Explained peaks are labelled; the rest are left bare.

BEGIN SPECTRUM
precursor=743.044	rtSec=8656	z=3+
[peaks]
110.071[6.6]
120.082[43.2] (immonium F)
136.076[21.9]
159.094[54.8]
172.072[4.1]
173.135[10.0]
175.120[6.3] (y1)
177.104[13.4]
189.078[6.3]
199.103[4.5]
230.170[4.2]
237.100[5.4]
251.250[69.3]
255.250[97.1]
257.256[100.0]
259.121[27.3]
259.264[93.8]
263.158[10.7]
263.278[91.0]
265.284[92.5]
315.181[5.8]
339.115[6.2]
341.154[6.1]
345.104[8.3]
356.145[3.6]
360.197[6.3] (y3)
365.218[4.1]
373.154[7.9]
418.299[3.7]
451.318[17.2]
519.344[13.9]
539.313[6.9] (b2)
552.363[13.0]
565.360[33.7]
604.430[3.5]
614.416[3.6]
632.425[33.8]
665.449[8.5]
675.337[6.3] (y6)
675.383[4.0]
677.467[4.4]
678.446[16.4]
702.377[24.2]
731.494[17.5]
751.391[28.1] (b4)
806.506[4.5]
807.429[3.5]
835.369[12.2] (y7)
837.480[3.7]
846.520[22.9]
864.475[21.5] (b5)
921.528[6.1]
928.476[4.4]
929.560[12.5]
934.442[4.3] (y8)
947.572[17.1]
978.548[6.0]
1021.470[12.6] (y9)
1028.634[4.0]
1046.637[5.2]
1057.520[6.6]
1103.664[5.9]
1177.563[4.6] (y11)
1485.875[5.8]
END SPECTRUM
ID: (tmtpro)-FSPDLWGVSVC(cam)TVDGQR (near certain)
Elemental formula: C92[13C]7H152N24[15N]2O30S
Theoretical neutral mass: 2226.1064 Da
Matched intensity: 13%
Cleavages seen: 10 of 16
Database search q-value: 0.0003
Precursor neutral mass: 2226.110 Da
Likely co-fragmented peptide: (tmtpro)-LTIVDTVGFGDQINK(tmtpro) [z=3] - y1 (451.318) | b2 (519.344) | y2 (565.360) | b3 (632.425) | y3 (678.446) | b4 (731.494) | y4 (806.506) | b5 (846.520) | y5 (921.528) | b6 (947.572) | y6 (978.548) | b7 (1046.637) | b8 (1103.664)

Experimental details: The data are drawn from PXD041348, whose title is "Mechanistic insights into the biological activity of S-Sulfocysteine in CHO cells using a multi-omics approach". This sample is of Cricetulus griseus origin. Sample conditions: run type: fraction series; strain: CHO-K1 GS; material: cells; extract: tryptic peptides, high pH reversed-phase fraction; fraction: fraction 3. Protease: trypsin. Measurements were performed with timsTOF Pro as the instrument.